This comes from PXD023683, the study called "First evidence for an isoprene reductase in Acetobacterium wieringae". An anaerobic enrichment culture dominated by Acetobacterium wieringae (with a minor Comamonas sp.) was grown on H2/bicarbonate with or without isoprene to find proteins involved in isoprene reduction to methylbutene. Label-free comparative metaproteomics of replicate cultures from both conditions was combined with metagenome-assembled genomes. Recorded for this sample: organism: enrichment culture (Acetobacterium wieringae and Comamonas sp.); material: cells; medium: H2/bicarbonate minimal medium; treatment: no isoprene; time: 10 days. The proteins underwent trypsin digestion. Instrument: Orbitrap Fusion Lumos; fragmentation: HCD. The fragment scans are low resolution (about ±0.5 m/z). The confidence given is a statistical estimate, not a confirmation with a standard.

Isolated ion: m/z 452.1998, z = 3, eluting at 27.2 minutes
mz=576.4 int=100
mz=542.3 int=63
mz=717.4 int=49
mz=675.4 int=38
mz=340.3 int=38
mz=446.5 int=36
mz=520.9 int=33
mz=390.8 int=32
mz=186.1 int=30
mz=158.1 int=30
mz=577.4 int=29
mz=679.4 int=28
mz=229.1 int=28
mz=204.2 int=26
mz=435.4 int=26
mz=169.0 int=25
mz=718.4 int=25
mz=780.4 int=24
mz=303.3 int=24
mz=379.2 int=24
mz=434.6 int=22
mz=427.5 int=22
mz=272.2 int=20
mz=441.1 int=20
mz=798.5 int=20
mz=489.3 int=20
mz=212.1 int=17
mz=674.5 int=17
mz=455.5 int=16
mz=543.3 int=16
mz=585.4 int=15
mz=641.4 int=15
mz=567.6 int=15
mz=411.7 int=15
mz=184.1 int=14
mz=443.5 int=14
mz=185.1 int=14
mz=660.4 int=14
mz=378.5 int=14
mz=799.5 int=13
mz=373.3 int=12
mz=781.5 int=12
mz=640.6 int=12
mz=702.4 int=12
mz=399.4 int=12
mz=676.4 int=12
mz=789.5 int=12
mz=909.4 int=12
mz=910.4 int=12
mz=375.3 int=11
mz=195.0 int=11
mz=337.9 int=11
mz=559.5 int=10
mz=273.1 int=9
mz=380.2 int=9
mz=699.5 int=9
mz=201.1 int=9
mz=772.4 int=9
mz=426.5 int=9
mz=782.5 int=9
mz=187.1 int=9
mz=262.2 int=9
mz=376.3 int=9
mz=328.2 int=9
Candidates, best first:
* GQEMETHYFGR (99%)
Mods: none; Formula: C58H83N17O19S; Precursor mass error: +0.3 ppm; Bonds covered: 7 of 10; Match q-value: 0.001; Precursor neutral mass: 1353.578 Da; Order taken from the database: G1-Q2, F9-R11
Peaks accounted for:
y_9-18^2+	576.4
y_4	542.3
y_5^2+	340.3
parent-18^3+	446.5
y_8^2+	520.9
y_6^2+	390.8
b_2	186.1
a_2 or y_1-17	158.1
y_5	679.4
y_6	780.4
y_3	379.2
y_7^2+	455.5
y_4 isotope	543.3
y_9^2+	585.4
y_6 isotope	781.5
y_7	909.4